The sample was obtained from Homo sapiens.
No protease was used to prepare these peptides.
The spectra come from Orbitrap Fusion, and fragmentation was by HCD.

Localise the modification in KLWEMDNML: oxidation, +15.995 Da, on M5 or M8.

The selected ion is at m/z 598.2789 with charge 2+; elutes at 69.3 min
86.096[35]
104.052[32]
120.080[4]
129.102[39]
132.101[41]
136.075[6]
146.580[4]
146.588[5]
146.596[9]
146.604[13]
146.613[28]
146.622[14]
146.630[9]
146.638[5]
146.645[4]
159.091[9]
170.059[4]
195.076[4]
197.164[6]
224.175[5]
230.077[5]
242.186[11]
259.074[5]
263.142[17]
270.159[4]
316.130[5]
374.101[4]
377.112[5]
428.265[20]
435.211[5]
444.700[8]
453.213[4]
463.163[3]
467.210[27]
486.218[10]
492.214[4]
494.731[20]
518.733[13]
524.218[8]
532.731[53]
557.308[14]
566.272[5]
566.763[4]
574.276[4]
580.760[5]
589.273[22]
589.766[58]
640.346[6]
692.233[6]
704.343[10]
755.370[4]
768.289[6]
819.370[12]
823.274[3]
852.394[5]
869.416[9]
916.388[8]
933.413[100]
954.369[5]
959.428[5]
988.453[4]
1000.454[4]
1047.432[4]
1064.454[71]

The location is M5: KLWEM(ox)DNML. Looking at y2 at 263.142, b7++ at 467.210 and b7 at 933.413, the match is with M5, not with M8.

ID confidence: near certain, 99%
Annotation:
  86.10 Imm-L/I
  104.05 Imm-M
  132.10 y1
  159.09 Imm-W
  224.18 b2-H2O
  230.08 internal DN
  242.19 b2
  263.14 y2
  316.13 internal WE
  377.11 internal M(ox)DN
  428.27 b3
  463.16 internal WEM(ox)
  467.21 b7++
  492.21 y4
  524.22 b8-NH3++
  532.73 b8++
  557.31 b4
  589.27 precursor-H2O++
  589.77 precursor-NH3++
  640.35 b5-CH4SO
  704.34 b5
  755.37 b6-CH4SO
  768.29 y6
  819.37 b6
  869.42 b7-CH4SO
  916.39 b7-NH3
  933.41 b7
  954.37 y7
  1000.45 b8-CH4SO
  1047.43 b8-NH3
  1064.45 b8